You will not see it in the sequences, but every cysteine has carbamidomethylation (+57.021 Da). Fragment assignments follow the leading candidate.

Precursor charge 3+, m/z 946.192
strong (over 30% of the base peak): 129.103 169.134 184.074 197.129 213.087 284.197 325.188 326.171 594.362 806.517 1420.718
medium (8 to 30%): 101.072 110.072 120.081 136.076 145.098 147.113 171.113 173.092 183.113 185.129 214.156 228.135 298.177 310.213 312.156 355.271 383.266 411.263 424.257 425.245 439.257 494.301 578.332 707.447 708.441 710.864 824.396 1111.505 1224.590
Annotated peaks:
147.113,y1
824.396,y6
1111.505,y9
1224.590,y10
1420.718,y12
710.864,y12^2+
173.092,b2
129.103,y1-H2O
578.332,b6-H2O
145.098,a2
101.072,imm(Q)
Hits:
1. TAPVQVGLLVPDLIPVISEAM[Oxidation]WDTKK - 60%

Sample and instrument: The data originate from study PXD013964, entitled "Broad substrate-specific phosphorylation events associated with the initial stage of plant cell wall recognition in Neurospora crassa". The sample analysed here came from Neurospora crassa. Experimental condition: strain: FGSC 2489; genotype: wild type; medium: Vogel's salts, pre-grown on 2% sucrose; treatment: D-xylose; dose: 2 mM; time: 2 minute. Protein cleavage by trypsin. The mass spectrometer used for acquisition was Q Exactive.